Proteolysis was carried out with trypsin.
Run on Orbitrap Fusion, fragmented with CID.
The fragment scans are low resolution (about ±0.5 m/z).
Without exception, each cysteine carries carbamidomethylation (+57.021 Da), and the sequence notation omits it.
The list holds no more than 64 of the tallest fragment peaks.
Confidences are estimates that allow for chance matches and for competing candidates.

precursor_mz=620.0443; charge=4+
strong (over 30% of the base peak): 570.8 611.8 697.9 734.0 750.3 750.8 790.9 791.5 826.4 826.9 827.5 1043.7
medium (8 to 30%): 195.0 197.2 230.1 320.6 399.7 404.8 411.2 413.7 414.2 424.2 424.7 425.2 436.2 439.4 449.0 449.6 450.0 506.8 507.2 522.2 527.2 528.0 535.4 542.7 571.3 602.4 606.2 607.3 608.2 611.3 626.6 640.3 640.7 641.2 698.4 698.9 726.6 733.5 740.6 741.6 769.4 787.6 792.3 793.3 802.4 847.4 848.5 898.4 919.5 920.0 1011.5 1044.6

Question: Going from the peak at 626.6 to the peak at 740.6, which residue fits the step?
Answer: Observed difference: 114.0. Matching residue: asparagine (N). Residue mass: 114.0.

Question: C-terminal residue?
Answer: Lysine [K].

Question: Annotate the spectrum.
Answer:
y6 626.6
y7 +N 740.6
y8²⁺ +H 439.4
y11²⁺ +ECL 640.7
y12²⁺ +D 697.9
y13²⁺ +A 733.5
y14²⁺ +D 790.9
y16²⁺ +WA 919.5
y19³⁺ +CHI 750.3
b2 +TQ 230.1
b4 +CH 527.2
b5²⁺ +I 320.6
b6²⁺ +W 413.7
b8²⁺ +AD 506.8
b6 or y15²⁺ 826.4

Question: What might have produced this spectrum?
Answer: TQCHIWADADECLHNPIAVVK
Confidence in the match: 99%

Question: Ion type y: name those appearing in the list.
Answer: y6, y7, y8, y11, y12, y13, y14, y16 and y19.